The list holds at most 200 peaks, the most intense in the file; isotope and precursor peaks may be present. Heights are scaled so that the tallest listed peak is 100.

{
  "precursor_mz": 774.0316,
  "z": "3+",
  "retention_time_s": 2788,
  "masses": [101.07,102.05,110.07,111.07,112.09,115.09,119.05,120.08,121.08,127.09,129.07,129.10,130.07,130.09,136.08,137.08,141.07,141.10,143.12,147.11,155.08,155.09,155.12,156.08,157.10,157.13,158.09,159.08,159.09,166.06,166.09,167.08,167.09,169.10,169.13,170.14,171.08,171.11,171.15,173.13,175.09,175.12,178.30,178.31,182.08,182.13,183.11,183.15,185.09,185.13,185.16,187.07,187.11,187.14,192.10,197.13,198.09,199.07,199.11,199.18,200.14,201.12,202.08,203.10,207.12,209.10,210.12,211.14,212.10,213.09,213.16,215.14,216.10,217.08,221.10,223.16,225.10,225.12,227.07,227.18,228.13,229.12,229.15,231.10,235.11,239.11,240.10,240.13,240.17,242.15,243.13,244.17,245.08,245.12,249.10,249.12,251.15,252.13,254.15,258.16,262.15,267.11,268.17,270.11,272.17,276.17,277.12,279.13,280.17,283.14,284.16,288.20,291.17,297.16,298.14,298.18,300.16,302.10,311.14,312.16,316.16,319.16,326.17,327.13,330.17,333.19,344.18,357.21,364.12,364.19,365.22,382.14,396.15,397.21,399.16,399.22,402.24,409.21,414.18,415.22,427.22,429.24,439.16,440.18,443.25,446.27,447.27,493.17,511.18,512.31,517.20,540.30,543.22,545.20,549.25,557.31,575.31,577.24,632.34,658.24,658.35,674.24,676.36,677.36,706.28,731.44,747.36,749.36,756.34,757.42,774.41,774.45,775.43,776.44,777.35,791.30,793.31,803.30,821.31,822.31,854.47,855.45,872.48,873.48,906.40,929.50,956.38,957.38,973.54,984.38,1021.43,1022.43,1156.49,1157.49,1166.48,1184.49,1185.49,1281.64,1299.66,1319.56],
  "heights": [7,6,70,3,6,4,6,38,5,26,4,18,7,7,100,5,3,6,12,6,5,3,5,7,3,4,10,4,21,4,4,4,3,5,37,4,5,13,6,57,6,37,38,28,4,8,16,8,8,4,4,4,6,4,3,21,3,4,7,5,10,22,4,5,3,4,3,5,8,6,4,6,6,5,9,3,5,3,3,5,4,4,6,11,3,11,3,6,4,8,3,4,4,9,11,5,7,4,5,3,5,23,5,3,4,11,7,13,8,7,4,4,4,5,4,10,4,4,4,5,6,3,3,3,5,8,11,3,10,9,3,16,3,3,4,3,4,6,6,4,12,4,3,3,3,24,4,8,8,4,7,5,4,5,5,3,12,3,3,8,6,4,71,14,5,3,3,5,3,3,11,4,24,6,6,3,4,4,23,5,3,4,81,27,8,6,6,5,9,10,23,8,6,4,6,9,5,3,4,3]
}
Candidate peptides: {"SIYFEHEDYYTPVTELASR": "99%"}
Modified residues: none
Explained intensity: 61%
Bond coverage: 14 of 18
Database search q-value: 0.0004
Observed mass: 2319.073 Da
Stretches of unproven order: S1-I2, F4-H6, P12-V13
Peak identities:
- 102.05: immonium E
- 110.07: immonium H
- 111.07: immonium H isotope
- 112.09: immonium R-NH3
- 120.08: immonium F
- 121.08: immonium F isotope
- 136.08: immonium Y
- 137.08: immonium Y isotope
- 141.07: internal-AS-H2O
- 157.13: internal-LA-CO
- 158.09: y1-NH3
- 159.08: internal-AS
- 169.13: internal-PV-CO
- 170.14: internal-PV-CO isotope
- 171.11: internal-TP-CO
- 173.13: a2
- 175.12: y1
- 183.11: b2-H2O
- 185.13: internal-LA
- 197.13: internal-PV
- 199.11: internal-TP
- 201.12: b2
- 203.10: internal-TE-CO
- 213.09: internal-TE-H2O
- 215.14: internal-EL-CO
- 217.08: internal-ED-CO
- 225.12: internal-EL-H2O
- 227.07: internal-ED-H2O
- 231.10: internal-TE
- 239.11: internal-EH-CO
- 243.13: internal-EL
- 245.08: internal-ED
- 245.12: y2-NH3
- 249.10: internal-EH-H2O
- 249.12: internal-FE-CO
- 262.15: y2
- 267.11: internal-EH
- 277.12: internal-FE
- 280.17: internal-TPV-H2O
- 283.14: internal-YF-CO
- 298.18: internal-TPV
- 311.14: internal-YF
- 312.16: internal-VTE-H2O
- 316.16: y3-NH3
- 326.17: internal-TEL-H2O
- 330.17: internal-VTE
- 333.19: y3
- 344.18: internal-TEL
- 364.12: internal-HED-H2O
- 364.19: b3
- 382.14: internal-HED
- 396.15: internal-EHE
- 399.22: internal-TPVT
- 414.18: internal-FEH
- 415.22: internal-TELA
- 427.22: internal-PVTE
- 429.24: y4-NH3
- 440.18: internal-YFE
- 443.25: internal-VTEL
- 446.27: y4
- 447.27: y4 isotope
- 511.18: internal-EHED
- 540.30: internal-PVTEL
- 543.22: internal-FEHE
- 545.20: internal-HEDY
- 557.31: y5-H2O
- 575.31: y5
- 577.24: internal-YFEH
- 658.35: y6-H2O
- 676.36: y6
- 677.36: y6 isotope
- 749.36: a6
- 757.42: y7-H2O
- 777.35: b6
- 854.47: y8-H2O
- 855.45: y8-NH3
- 872.48: y8
- 873.48: y8 isotope
- 906.40: b7
- 973.54: y9
- 1021.43: b8
- 1022.43: b8 isotope
- 1156.49: a9
- 1157.49: a9 isotope
- 1166.48: b9-H2O
- 1184.49: b9
- 1185.49: b9 isotope
- 1281.64: y11-H2O
- 1299.66: y11

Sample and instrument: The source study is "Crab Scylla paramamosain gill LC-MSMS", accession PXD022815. Sample: Scylla paramamosain. Label-free proteomics of mud crab gills to study responses to low (5 ppt) and high (33 ppt) salinity compared with 25 ppt control, after 6 hours and 10 days of exposure. Three individuals per group were sampled. The digest was prepared with trypsin. Acquisition details: instrument Orbitrap Fusion Lumos, fragmentation HCD.